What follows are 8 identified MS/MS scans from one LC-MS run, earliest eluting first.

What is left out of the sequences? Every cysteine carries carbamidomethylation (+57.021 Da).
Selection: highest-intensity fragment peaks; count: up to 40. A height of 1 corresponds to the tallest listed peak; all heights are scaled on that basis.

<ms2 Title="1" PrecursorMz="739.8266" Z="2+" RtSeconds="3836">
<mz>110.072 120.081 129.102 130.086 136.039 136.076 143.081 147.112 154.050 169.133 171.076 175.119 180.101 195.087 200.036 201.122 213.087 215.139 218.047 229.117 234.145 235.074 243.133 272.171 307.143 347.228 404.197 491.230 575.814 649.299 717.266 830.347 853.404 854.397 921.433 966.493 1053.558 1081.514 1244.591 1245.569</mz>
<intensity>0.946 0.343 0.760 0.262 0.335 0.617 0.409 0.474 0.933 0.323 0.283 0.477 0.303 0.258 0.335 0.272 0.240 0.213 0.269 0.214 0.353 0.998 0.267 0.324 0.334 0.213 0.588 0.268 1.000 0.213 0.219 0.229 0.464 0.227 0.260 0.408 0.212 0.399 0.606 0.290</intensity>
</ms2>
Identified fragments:
| m/z | ion |
|---|---|
| 147.11 | y1 +K |
| 307.14 | y2 +C |
| 404.20 | y3 +P |
| 491.23 | y4 +S |
| 649.30 | y6 +SA |
| 195.09 | b2 +HG |
| 717.27 | b6 |
| 830.35 | b7 +I |
| 129.10 | y1-H2O |
| 130.09 | y1-NH3 |
| 110.07 | imm. H |
| 120.08 | imm. F |
Assignment: HGMDEFISASPCK
Match probability: 99%
Alternative assignments: none in contention

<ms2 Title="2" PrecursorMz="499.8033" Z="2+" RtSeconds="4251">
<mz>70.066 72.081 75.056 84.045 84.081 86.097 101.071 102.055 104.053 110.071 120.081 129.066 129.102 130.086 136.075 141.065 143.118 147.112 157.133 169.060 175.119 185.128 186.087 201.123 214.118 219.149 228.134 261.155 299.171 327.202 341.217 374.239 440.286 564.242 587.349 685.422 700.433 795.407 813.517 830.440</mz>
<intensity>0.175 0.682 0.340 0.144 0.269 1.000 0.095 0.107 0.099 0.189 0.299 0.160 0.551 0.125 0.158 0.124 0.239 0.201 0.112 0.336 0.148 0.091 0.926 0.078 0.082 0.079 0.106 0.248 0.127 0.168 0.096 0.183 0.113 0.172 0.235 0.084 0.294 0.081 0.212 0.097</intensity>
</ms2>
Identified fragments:
| m/z | ion |
|---|---|
| 147.11 | y1 +K |
| 261.16 | y2 +N |
| 374.24 | y3 +L |
| 587.35 | y5 +NV |
| 700.43 | y6 +I |
| 813.52 | y7 +I |
| 186.09 | b2 +GQ |
| 299.17 | b3 +I |
| 129.10 | y1-H2O |
| 130.09 | y1-NH3 |
| 169.06 | b2-NH3 |
| 214.12 | int. NV |
| 228.13 | int. IN |
| 327.20 | int. INV |
| 341.22 | int. IIN |
| 440.29 | int. IINV |
| 72.08 | imm. V |
| 84.05 | imm. Q-NH3 |
| 84.08 | imm. K-NH3 |
| 86.10 | imm. L/I |
| 101.07 | imm. Q |
Assignment: GQIINVLNK
Match probability: 99%
Alternative assignments: none in contention

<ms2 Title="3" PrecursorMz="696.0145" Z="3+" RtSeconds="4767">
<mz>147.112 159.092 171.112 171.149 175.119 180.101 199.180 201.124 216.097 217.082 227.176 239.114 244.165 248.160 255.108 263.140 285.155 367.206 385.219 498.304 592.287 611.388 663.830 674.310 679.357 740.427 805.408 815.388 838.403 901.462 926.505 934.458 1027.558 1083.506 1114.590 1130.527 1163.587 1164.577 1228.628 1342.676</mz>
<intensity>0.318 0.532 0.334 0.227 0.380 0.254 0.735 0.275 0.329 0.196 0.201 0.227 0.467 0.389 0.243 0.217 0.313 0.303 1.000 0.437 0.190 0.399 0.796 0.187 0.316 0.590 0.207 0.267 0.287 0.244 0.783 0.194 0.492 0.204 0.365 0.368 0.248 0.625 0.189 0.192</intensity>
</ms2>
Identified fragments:
| m/z | ion |
|---|---|
| 147.11 | y1 +K |
| 248.16 | y2 +T |
| 385.22 | y3 +H |
| 498.30 | y4 +I |
| 611.39 | y5 +L |
| 740.43 | y6 +E |
| 926.51 | y7 +W |
| 1027.56 | y8 +T |
| 1114.59 | y9 +S |
| 1228.63 | y10 +N |
| 1342.68 | y11 +N |
| 815.39 | y14²⁺ +GTE |
| 171.11 | b2 +LG |
| 285.16 | b3 +N |
| 367.21 | y3-H2O |
| 199.18 | int. LI-CO |
| 216.10 | int. NT |
| 227.18 | int. LI |
| 239.11 | int. HT |
| 159.09 | imm. W |
Assignment: LGNTAGTENNSTWELIHTK
Match probability: 99%
Alternative assignments: none in contention

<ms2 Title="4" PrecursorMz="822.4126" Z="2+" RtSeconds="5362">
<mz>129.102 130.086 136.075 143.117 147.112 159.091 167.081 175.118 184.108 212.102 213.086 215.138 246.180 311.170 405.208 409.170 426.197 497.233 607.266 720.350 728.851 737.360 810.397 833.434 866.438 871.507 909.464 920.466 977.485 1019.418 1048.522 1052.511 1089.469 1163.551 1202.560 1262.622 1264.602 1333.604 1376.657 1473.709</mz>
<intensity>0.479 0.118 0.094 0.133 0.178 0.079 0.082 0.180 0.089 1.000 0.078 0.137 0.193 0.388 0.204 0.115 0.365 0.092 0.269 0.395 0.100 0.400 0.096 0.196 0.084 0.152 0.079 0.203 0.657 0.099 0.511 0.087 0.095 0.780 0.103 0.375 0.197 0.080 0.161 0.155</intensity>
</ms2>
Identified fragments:
| m/z | ion |
|---|---|
| 175.12 | y1 +R |
| 405.21 | y3 +TE |
| 607.27 | y5 +SD |
| 720.35 | y6 +I |
| 833.43 | y7 +I |
| 920.47 | y8 +S |
| 977.49 | y9 +G |
| 1048.52 | y10 +A |
| 1163.55 | y11 +D |
| 1262.62 | y12 +V |
| 1376.66 | y13 +N |
| 1473.71 | y14 +P |
| 737.36 | y14²⁺ |
| 728.85 | y14-NH3²⁺ |
| 143.12 | a2 |
| 184.11 | int. PN-CO |
| 212.10 | int. PN |
| 311.17 | int. VPN |
| 426.20 | int. PNVD |
| 497.23 | int. PNVDA |
Assignment: AVPNVDAGSIISDTER
Match probability: 99%
Alternative assignments: none in contention

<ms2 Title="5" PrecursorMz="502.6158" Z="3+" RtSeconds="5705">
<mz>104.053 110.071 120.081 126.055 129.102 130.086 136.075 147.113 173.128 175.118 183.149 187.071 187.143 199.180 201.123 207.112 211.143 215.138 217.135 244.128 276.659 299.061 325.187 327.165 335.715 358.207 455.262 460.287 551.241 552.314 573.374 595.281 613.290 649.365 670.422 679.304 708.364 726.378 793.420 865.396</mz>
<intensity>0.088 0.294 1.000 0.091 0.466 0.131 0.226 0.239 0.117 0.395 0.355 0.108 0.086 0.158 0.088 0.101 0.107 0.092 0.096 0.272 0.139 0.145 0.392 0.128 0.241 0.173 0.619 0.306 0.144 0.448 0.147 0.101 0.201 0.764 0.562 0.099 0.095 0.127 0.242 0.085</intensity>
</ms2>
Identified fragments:
| m/z | ion |
|---|---|
| 147.11 | y1 +K |
| 358.21 | y4 +PGG |
| 455.26 | y5 +P |
| 552.31 | y6 +P |
| 276.66 | y6²⁺ |
| 649.37 | y7 +P |
| 325.19 | y7²⁺ |
| 129.10 | y1-H2O |
| 130.09 | y1-NH3 |
| 244.13 | y3-NH3 |
| 613.29 | b8-H2O |
| 726.38 | b9-H2O |
Assignment: ASGTGGLSLLPPPPGGK
Match probability: 90%
Alternative assignments: none in contention

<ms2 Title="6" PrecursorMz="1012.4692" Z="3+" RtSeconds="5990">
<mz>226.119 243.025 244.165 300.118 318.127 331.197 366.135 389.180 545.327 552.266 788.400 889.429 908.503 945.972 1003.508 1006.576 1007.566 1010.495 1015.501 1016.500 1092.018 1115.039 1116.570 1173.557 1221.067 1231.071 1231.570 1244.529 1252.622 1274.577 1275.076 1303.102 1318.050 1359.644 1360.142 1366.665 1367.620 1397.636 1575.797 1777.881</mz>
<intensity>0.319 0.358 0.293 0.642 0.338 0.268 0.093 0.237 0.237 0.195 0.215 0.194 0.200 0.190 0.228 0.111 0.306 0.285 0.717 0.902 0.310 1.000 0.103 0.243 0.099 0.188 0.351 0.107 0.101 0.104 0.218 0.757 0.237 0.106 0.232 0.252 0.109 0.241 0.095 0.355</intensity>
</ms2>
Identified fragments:
| m/z | ion |
|---|---|
| 244.17 | y2 +PK |
| 331.20 | y3 +S |
| 545.33 | y5 +TI |
| 1575.80 | y15 |
| 788.40 | y15²⁺ |
| 889.43 | y17²⁺ +SD |
| 945.97 | y18²⁺ +L |
| 1010.50 | y19²⁺ +E |
| 1092.02 | y20²⁺ +Y |
| 1173.56 | y21²⁺ +Y |
| 1231.07 | y22²⁺ +D |
| 1274.58 | y23²⁺ +S |
| 1303.10 | y24²⁺ +G |
| 1359.64 | y25²⁺ +L |
| 318.13 | b3 +STE |
| 300.12 | b3-H2O |
| 1231.57 | y22²⁺ M+1 |
| 1275.08 | y23²⁺ M+1 |
| 1360.14 | y25²⁺ M+1 |
Assignment: STELGSDYYELSDSRGSAQESLDTISPK
Match probability: 90%
Alternative assignments: none in contention

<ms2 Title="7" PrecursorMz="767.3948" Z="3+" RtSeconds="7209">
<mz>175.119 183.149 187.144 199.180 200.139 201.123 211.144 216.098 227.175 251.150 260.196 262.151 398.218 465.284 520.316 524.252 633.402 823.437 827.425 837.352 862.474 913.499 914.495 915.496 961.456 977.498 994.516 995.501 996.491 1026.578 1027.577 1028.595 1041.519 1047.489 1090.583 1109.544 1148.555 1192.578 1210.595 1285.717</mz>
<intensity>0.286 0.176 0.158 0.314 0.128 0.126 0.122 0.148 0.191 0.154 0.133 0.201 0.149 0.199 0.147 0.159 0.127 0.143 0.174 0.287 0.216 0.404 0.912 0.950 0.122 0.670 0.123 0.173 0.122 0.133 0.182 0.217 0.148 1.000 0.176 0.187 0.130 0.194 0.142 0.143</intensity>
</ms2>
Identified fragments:
| m/z | ion |
|---|---|
| 260.20 | y2 +IK |
| 187.14 | y3²⁺ +L |
| 520.32 | y4 +M[+15.9949] |
| 633.40 | y5 +I |
| 862.47 | y7 +ND |
| 977.50 | y8 +D |
| 1090.58 | y9 +L |
| 227.18 | b2 +II |
| 465.28 | b4 +TH |
| 823.44 | b7 +PNF |
| 994.52 | b9 +NG |
| 913.50 | y8-CH4SO |
| 1026.58 | y9-CH4SO |
| 1192.58 | b11-NH3 |
| 199.18 | a2 |
| 914.50 | y8-CH4SO M+1 |
| 915.50 | y8-CH4SO M+2 |
| 1027.58 | y9-CH4SO M+1 |
Assignment: IITHPNFNGNTLDNDIM[+15.9949]LIK at M+1
Match probability: 90%
Alternative assignments: none in contention

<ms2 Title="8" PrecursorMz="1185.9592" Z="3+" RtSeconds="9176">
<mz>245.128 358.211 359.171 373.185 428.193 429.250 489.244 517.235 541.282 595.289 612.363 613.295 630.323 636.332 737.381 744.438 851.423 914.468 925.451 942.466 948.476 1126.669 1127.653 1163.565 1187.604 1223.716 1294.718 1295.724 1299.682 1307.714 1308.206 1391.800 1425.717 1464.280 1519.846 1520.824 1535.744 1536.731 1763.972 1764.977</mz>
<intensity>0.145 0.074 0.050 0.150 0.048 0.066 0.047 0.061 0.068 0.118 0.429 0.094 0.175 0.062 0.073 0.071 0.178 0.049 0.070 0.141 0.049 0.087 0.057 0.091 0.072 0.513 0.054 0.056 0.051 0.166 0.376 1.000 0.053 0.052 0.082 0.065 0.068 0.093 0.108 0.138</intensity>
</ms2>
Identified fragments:
| m/z | ion |
|---|---|
| 744.44 | y6 |
| 1126.67 | y10 |
| 1223.72 | y11 +P |
| 612.36 | y11²⁺ |
| 1391.80 | y13 +PA |
| 1519.85 | y14 +Q |
| 1763.97 | y16 +PF |
| 1307.71 | y25²⁺ |
| 517.24 | b5 |
| 630.32 | b6 +L |
| 942.47 | b10 |
| 613.30 | b6-NH3 |
| 925.45 | b10-NH3 |
| 245.13 | a3 |
| 489.24 | a5 |
| 914.47 | a10 |
| 358.21 | int. PFL |
| 359.17 | int. NPF |
| 373.19 | int. PFQ |
| 1308.21 | y25²⁺ M+1 |
| 1764.98 | y16 M+1 |
Assignment: ASNPFLPSGAPPTGPSVTNPFQPAPPATLTLNQLR
Match probability: 90%
Alternative assignments: none in contention

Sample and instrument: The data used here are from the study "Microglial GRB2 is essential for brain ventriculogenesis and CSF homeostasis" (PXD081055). Taxon: Mus musculus. Conditions of this sample: material: whole brain; genotype: wild type (Grb2 fl/fl control). Protease used: trypsin. Which instrument and fragmentation? Q Exactive Plus and HCD.